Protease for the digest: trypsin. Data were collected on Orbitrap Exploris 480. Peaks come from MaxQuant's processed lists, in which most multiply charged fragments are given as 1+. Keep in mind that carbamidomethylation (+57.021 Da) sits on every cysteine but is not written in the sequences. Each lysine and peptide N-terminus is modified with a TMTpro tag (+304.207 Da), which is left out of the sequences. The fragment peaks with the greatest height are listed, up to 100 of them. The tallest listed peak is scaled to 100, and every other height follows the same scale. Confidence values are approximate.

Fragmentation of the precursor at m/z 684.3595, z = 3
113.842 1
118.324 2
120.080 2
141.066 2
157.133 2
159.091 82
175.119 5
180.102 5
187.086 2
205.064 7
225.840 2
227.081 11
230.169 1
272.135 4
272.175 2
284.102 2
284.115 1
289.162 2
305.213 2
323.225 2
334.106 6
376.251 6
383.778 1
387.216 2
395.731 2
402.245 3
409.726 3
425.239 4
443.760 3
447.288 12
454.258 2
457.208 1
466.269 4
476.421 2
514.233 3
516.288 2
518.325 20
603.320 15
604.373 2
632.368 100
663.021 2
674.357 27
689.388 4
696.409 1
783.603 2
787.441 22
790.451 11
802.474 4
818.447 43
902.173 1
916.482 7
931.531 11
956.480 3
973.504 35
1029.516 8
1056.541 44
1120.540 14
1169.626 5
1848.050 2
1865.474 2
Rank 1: AAANWIM[Oxidation]GE[Methyl]VASNLNR
Conf.: 45%
Could also be: anything else (confidence 55%)
Annotation: [(159.09, "imm(W)"), (175.12, "y1"), (205.06, "int(M[Oxidation]G)"), (272.14, "y2-NH3"), (289.16, "y2"), (305.21, "whole tag"), (376.25, "b1"), (387.22, "y7^2"), (402.25, "y3"), (447.29, "b2"), (516.29, "y4"), (518.33, "b3"), (603.32, "y5"), (604.37, "a4"), (632.37, "b4"), (674.36, "y6"), (790.45, "a5"), (818.45, "b5"), (916.48, "y8"), (931.53, "b6"), (956.48, "y9-NH3"), (973.50, "y9"), (1056.54, "y10-CH4SO"), (1120.54, "y10"), (1169.63, "y11-CH4SO")]